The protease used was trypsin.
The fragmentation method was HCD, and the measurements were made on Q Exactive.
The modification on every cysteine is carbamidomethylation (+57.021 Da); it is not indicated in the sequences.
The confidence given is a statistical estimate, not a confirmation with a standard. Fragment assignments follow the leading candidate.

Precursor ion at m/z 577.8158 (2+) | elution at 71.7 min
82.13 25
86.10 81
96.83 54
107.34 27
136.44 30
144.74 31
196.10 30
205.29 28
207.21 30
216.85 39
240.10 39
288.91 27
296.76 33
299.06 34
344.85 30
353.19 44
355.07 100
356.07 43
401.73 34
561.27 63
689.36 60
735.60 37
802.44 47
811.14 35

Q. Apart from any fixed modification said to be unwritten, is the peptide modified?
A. Affirmative: cyclisation to pyroglutamate on the N-terminus.

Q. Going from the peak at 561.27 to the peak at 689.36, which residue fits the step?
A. The interval measures 128.09 and matches lysine (K), residue mass 128.09.

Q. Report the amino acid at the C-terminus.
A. Arginine, R.

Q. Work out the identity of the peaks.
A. 86.10 Imm-L/I, 240.10 b2, 353.19 b3, 401.73 y6 2+, 561.27 y4, 689.36 y5, 802.44 y6

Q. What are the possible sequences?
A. [Gln->pyro-Glu]-QQLLKEQER
ID confidence: 0.98

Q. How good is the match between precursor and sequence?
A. Error +6.8 ppm vs. calculated m/z 577.8118.